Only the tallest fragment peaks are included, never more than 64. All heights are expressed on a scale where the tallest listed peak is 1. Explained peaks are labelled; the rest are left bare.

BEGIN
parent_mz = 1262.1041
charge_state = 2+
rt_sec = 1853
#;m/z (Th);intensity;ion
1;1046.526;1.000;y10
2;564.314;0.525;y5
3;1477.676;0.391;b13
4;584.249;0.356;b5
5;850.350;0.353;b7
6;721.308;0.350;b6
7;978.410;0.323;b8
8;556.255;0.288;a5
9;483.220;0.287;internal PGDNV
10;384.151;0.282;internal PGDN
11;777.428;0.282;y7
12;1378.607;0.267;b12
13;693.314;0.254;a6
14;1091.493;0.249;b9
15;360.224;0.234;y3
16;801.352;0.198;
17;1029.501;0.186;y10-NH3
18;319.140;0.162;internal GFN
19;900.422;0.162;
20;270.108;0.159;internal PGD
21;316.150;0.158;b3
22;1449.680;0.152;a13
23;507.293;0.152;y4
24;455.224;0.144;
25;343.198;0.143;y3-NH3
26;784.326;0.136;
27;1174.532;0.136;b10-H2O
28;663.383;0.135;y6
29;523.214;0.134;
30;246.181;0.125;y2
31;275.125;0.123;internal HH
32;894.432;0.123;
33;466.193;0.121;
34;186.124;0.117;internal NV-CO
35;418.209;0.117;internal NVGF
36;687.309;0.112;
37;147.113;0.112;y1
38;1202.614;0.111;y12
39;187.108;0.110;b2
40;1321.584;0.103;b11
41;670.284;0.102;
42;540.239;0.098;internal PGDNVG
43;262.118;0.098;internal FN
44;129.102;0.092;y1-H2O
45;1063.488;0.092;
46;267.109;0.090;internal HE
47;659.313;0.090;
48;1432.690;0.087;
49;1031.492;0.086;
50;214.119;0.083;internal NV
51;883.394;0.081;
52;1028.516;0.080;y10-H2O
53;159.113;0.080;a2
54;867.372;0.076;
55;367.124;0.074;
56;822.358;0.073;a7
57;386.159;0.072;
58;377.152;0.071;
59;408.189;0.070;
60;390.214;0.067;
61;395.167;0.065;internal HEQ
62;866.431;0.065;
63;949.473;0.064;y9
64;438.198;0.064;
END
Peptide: SVEMHHEQLTEGVPGDNVGFNVK (0.99)
Explained intensity: 79%
Bonds covered: 18 of 22
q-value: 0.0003
Observed mass: 2522.194 Da
Residues whose order the peaks leave open: S1-V2, M4-H5, T10-E11, G15-D16

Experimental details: Digestion protease: trypsin. Mass spectrometer used: Q Exactive.